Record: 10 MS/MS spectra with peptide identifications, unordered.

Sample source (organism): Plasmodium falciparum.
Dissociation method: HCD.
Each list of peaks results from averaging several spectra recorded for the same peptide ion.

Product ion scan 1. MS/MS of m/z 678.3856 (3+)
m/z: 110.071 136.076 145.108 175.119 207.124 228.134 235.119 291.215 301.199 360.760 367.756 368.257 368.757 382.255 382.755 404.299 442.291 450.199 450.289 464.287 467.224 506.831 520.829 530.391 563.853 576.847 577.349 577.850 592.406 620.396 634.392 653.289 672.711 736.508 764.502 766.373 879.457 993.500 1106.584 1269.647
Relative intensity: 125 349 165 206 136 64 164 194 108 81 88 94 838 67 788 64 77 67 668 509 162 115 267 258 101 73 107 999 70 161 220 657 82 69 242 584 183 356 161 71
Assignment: [iTRAQ4plex]-LK[iTRAQ4plex]PHYLNILGEYER
Chance of being right: 0.99
Mods: an iTRAQ 4-plex tag on the N-terminus and an iTRAQ 4-plex tag on K2; Formula: C89[13C]6H149N23[15N]2O24
Annotation: 175.119 is y1+, 467.224 is y3+, 653.289 is y5+, 766.373 is y6+, 879.457 is y7+, 993.500 is y8+, 1106.584 is y9+, 1269.647 is y10+, 530.391 is b2+, 764.502 is b4+, 382.755 is b4++, 464.287 is b5++, 520.829 is b6++, 577.850 is b7++, 634.392 is b8++, 450.199 is y3-NH3+, 736.508 is a4+, 672.711 is parent-NH3+++, 207.124 is internal PH-CO, 228.134 is internal LN, 235.119 is internal PH, 110.071 is imm(H), 136.076 is imm(Y), 145.108 is whole tag

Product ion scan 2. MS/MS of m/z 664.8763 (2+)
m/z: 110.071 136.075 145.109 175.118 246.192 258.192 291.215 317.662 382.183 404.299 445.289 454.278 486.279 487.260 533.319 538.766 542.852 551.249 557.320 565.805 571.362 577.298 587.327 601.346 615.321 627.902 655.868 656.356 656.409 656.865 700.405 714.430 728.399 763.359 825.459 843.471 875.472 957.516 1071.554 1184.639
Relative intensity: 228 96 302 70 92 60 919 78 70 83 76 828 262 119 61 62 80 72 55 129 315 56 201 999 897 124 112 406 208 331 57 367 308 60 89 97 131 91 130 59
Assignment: [iTRAQ4plex]-INNEIFYK[iTRAQ4plex]
Chance of being right: 0.99
Mods: an iTRAQ 4-plex tag on the N-terminus and an iTRAQ 4-plex tag on K8; Formula: C57[13C]6H97N13[15N]2O16
Annotation: 291.215 is y1+, 454.278 is y2+, 601.346 is y3+, 714.430 is y4+, 843.471 is y5+, 957.516 is y6+, 1071.554 is y7+, 258.192 is b1+, 486.279 is b3+, 615.321 is b4+, 728.399 is b5+, 875.472 is b6+, 825.459 is y5-H2O+, 587.327 is a4+, 700.405 is a5+, 655.868 is parent-H2O++, 656.356 is parent-NH3++, 136.075 is imm(Y), 145.109 is whole tag, 656.865 is parent-NH3++ isotope

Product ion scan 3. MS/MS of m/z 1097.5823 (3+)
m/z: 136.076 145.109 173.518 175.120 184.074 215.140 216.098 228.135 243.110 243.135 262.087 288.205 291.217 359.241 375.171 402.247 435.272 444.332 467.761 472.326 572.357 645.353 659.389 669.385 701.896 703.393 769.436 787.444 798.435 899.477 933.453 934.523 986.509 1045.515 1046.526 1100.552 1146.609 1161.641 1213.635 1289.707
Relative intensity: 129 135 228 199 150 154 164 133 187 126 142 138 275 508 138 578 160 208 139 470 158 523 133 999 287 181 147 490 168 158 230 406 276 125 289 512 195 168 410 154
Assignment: [iTRAQ4plex]-GSLIGSQFLNQLTSLM[Oxidation]NLINSTEPHFIR
Chance of being right: 0.99
Mods: an iTRAQ 4-plex tag on the N-terminus and oxidation on M16; Formula: C143[13C]3H236N39[15N]O44S; From protein: Myosin-A (MyoA, Q8IDR3)
Annotation: 175.120 is y1+, 288.205 is y2+, 435.272 is y3+, 669.385 is y5+, 798.435 is y6+, 899.477 is y7+, 986.509 is y8+, 1100.552 is y9+, 1213.635 is y10+, 402.247 is b3+, 572.357 is b5+, 659.389 is b6+, 787.444 is b7+, 934.523 is b8+, 1161.641 is b10+, 1289.707 is b11+, 769.436 is b7-H2O+, 215.140 is internal LT, 216.098 is internal SQ, 228.135 is internal LN, 243.110 is internal NQ, 262.087 is internal M[Oxidation]N, 375.171 is internal LM[Oxidation]N, 145.109 is whole tag

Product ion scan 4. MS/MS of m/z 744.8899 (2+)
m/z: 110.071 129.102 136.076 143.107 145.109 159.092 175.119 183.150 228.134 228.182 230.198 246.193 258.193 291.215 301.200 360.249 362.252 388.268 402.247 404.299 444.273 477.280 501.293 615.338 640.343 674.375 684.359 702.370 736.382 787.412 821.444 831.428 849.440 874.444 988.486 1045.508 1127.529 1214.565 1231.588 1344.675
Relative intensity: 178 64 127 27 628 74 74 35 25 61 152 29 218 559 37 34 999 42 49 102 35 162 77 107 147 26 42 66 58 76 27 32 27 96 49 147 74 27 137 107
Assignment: [iTRAQ4plex]-LWGNSFYDAK[iTRAQ4plex]
Chance of being right: 0.99
Mods: an iTRAQ 4-plex tag on the N-terminus and an iTRAQ 4-plex tag on K10; Formula: C65[13C]6H101N15[15N]2O18
Annotation: 291.215 is y1+, 362.252 is y2+, 477.280 is y3+, 640.343 is y4+, 787.412 is y5+, 874.444 is y6+, 988.486 is y7+, 1045.508 is y8+, 1231.588 is y9+, 258.193 is b1+, 444.273 is b2+, 501.293 is b3+, 615.338 is b4+, 702.370 is b5+, 849.440 is b6+, 1127.529 is b8+, 1214.565 is y9-NH3+, 684.359 is b5-H2O+, 831.428 is b6-H2O+, 230.198 is a1+, 674.375 is a5+, 821.444 is a6+, 736.382 is parent-NH3++, 136.076 is imm(Y), 159.092 is imm(W), 145.109 is whole tag

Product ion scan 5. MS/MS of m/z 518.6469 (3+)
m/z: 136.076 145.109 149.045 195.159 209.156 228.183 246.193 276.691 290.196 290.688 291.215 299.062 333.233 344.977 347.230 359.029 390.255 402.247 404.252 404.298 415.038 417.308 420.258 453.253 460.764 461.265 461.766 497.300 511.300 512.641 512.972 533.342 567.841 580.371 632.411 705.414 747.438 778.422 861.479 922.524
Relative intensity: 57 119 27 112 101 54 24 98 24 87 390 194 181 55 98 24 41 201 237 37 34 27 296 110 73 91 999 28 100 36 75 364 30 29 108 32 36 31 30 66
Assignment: [iTRAQ4plex]-K[iTRAQ4plex]YLNDVIEK[iTRAQ4plex]
Chance of being right: 0.99
Mods: an iTRAQ 4-plex tag on the N-terminus, an iTRAQ 4-plex tag on K1 and an iTRAQ 4-plex tag on K9; Formula: C63[13C]9H120N15[15N]3O19
Annotation: 291.215 is y1+, 420.258 is y2+, 533.342 is y3+, 632.411 is y4+, 747.438 is y5+, 861.479 is y6+, 417.308 is b1+, 209.156 is b1++, 580.371 is b2+, 290.688 is b2++, 347.230 is b3++, 404.252 is b4++, 922.524 is b5+, 461.766 is b5++, 511.300 is b6++, 567.841 is b7++, 402.247 is y2-H2O+, 453.253 is b5-NH3++, 512.641 is parent-H2O+++, 512.972 is parent-NH3+++, 136.076 is imm(Y), 145.109 is whole tag

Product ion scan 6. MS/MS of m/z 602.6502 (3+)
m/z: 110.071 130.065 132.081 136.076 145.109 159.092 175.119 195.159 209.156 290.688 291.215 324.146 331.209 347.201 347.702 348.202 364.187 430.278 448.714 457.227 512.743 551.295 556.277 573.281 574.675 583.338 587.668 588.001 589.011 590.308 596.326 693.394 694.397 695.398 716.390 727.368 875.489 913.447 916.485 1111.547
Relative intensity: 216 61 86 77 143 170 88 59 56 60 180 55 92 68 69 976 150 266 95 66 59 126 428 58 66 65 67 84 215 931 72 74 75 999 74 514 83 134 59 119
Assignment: [iTRAQ4plex]-K[iTRAQ4plex]YDPTWHC[Carbamidomethyl]VVGR
Chance of being right: 0.99
Mods: an iTRAQ 4-plex tag on the N-terminus, an iTRAQ 4-plex tag on K1 and carbamidomethylation on C8; Formula: C76[13C]6H124N22[15N]2O20S
Annotation: 175.119 is y1+, 331.209 is y3+, 430.278 is y4+, 590.308 is y5+, 727.368 is y6+, 364.187 is y6++, 913.447 is y7+, 457.227 is y7++, 1111.547 is y9+, 556.277 is y9++, 209.156 is b1++, 290.688 is b2++, 695.398 is b3+, 348.202 is b3++, 573.281 is y5-NH3+, 448.714 is y7-NH3++, 875.489 is b5-H2O+, 324.146 is internal WH, 110.071 is imm(H), 136.076 is imm(Y), 159.092 is imm(W), 145.109 is whole tag

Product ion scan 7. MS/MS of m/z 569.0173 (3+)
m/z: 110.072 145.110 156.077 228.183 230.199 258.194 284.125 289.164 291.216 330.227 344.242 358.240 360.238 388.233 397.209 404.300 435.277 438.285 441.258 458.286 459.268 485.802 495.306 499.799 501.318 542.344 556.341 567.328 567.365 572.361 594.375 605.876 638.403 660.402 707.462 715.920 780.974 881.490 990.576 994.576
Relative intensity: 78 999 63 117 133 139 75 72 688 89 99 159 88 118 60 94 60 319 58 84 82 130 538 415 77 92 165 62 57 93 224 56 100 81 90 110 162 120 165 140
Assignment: [iTRAQ4plex]-IQGK[iTRAQ4plex]PGELVGFK[iTRAQ4plex]
Chance of being right: 0.99
Mods: an iTRAQ 4-plex tag on the N-terminus, an iTRAQ 4-plex tag on K4 and an iTRAQ 4-plex tag on K12; Formula: C71[13C]9H133N18[15N]3O19; From protein: Merozoite surface protein P41 (PF41, Q8I1Y0)
Annotation: 291.216 is y1+, 438.285 is y2+, 495.306 is y3+, 594.375 is y4+, 707.462 is y5+, 990.576 is y8+, 660.402 is y10++, 258.194 is b1+, 358.240 is b4++, 435.277 is b6++, 499.799 is b7++, 556.341 is b8++, 605.876 is b9++, 715.920 is y11-NH3++, 230.199 is a1+, 284.125 is internal PGE, 330.227 is internal GK[iTRAQ4plex], 397.209 is internal PGEL, 458.286 is internal QGK[iTRAQ4plex], 145.110 is whole tag

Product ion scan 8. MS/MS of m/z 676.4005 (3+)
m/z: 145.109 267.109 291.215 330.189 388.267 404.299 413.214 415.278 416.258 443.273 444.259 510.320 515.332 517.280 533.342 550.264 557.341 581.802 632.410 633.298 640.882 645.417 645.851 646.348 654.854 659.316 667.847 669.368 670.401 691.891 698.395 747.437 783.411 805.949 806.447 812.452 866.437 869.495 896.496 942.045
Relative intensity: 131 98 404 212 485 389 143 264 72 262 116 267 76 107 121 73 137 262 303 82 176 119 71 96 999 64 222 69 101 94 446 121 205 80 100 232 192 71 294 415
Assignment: [iTRAQ4plex]-K[iTRAQ4plex]VEYAEK[iTRAQ4plex]DVEIK[iTRAQ4plex]
Chance of being right: 0.99
Mods: an iTRAQ 4-plex tag on the N-terminus, an iTRAQ 4-plex tag on K1, an iTRAQ 4-plex tag on K7 and an iTRAQ 4-plex tag on K12; Formula: C81[13C]12H155N19[15N]4O26
Annotation: 291.215 is y1+, 404.299 is y2+, 533.342 is y3+, 632.410 is y4+, 747.437 is y5+, 510.320 is y6++, 691.891 is y9++, 805.949 is y11++, 645.417 is b3+, 640.882 is b7++, 698.395 is b8++, 812.452 is b10++, 515.332 is y3-H2O+, 670.401 is parent-H2O+++, 517.280 is internal EK[iTRAQ4plex]D, 145.109 is whole tag, 806.447 is y11++ isotope

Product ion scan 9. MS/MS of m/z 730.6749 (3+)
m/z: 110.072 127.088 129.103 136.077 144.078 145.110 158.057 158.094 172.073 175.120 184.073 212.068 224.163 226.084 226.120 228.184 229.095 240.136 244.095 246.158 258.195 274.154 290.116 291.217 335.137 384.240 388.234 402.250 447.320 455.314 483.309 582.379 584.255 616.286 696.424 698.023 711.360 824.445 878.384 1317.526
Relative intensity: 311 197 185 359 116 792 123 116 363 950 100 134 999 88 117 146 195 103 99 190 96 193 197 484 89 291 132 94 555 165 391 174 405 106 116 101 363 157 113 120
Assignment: [iTRAQ4plex]-LGS[Phospho]VVNNEENTC[Carbamidomethyl]SDK[iTRAQ4plex]R
Chance of being right: 0.90
Mods: an iTRAQ 4-plex tag on the N-terminus, phosphorylation on S3, carbamidomethylation on C12 and an iTRAQ 4-plex tag on K15; Formula: C79[13C]6H145N26[15N]2O35PS; From protein: Aminopeptidase N (M1AAP, O96935)
Annotation: 175.120 is y1+, 447.320 is y2+, 224.163 is y2++, 258.195 is b1+, 158.094 is y1-NH3+, 384.240 is b3-H3PO4+, 483.309 is b4-H3PO4+, 582.379 is b5-H3PO4+, 696.424 is b6-H3PO4+, 698.023 is parent-H3PO4+++, 145.110 is whole tag

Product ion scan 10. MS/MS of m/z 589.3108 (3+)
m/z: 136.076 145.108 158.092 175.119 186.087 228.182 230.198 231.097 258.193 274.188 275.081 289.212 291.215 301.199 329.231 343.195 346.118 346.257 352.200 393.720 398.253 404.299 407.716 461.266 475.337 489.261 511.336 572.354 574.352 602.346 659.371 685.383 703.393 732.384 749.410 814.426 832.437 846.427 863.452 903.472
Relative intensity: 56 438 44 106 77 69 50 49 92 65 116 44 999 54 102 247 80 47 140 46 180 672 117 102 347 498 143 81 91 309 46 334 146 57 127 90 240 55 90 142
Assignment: [iTRAQ4plex]-IAC[Carbamidomethyl]LTEANC[Carbamidomethyl]NALK[iTRAQ4plex]
Chance of being right: 0.99
Mods: an iTRAQ 4-plex tag on the N-terminus, carbamidomethylation on C3, carbamidomethylation on C9 and an iTRAQ 4-plex tag on K13; Formula: C68[13C]6H128N20[15N]2O23S2
Annotation: 291.215 is y1+, 404.299 is y2+, 475.337 is y3+, 749.410 is y5+, 863.452 is y6+, 258.193 is b1+, 329.231 is b2+, 489.261 is b3+, 602.346 is b4+, 703.393 is b5+, 832.437 is b6+, 903.472 is b7+, 274.188 is y1-NH3+, 572.354 is y4-NH3+, 732.384 is y5-NH3+, 846.427 is y6-NH3+, 685.383 is b5-H2O+, 814.426 is b6-H2O+, 230.198 is a1+, 461.266 is a3+, 574.352 is a4+, 158.092 is internal AN-CO, 186.087 is internal AN, 231.097 is internal TE, 275.081 is internal NC[Carbamidomethyl], 346.118 is internal ANC[Carbamidomethyl], 145.108 is whole tag